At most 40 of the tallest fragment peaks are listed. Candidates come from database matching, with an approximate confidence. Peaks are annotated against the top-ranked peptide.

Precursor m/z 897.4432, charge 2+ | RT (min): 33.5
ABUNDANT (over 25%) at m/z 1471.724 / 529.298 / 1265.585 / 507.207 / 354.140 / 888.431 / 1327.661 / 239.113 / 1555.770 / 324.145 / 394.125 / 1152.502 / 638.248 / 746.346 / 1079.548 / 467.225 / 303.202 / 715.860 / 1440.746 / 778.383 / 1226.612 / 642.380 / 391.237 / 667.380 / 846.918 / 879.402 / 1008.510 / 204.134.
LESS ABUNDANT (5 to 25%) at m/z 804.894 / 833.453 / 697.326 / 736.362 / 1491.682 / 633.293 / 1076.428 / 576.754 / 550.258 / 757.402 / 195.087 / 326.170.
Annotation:
- 204.134: y2 +GK
- 303.202: y3 +V
- 529.298: y5 +PE
- 642.380: y6 +L
- 757.402: y7 +D
- 1008.510: y9 +NH
- 1079.548: y10 +A
- 1226.612: y11 +F
- 1327.661: y12 +T
- 1440.746: y13 +I
- 1555.770: y14 +D
- 778.383: y14^2
- 846.918: y15^2 +H
- 239.113: b2 +TH
- 354.140: b3 +D
- 467.225: b4 +I
- 1152.502: b10
- 576.754: b10^2
- 1265.585: b11 +L
- 633.293: b11^2
- 1491.682: b13 +PE
- 746.346: b13^2
- 550.258: b5-H2O
- 697.326: b6-H2O
- 888.431: precursor-H2O^2
- 326.170: DLP internal
Match: THDITFANHDLPEVGK
Confidence in the match: 99%
Monoisotopic mass: 1792.8744 Da | Share of listed intensity explained: 67% | Backbone bonds with an ion: 12 of 15 | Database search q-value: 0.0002 | Observed mass: 1792.872 Da

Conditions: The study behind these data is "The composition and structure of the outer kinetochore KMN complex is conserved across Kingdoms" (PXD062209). Species of origin: Arabidopsis thaliana. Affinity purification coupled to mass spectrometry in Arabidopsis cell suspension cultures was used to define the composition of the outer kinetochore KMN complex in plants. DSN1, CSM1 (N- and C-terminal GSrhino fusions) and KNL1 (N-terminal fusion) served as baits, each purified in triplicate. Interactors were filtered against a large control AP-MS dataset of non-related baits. Proteolysis was carried out with trypsin. Instrument for these spectra: Q Exactive.